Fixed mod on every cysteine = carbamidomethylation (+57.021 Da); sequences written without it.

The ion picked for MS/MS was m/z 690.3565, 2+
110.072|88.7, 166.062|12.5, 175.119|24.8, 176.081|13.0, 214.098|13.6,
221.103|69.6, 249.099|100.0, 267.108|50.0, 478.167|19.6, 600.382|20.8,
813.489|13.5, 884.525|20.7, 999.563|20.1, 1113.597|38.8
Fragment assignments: 110.07 [Imm-H]; 175.12 [y1]; 249.10 [b2-H2O]; 267.11 [b2]; 478.17 [b4-H2O]; 600.38 [y6]; 813.49 [y8]; 884.53 [y9]; 999.56 [y10]; 1113.60 [y11]
Rank 1: EHNDANVIAIGAR [confident, 99%]
Theoretical neutral mass: 1378.6953 Da; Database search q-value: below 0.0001; Observed mass: 1378.698 Da

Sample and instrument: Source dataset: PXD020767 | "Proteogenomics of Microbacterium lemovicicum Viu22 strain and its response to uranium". The sample comes from Microbacterium sp. LEw-1055. Sample details: strain: Viu22. Digest: trypsin. Instrument for these spectra: Q Exactive HF.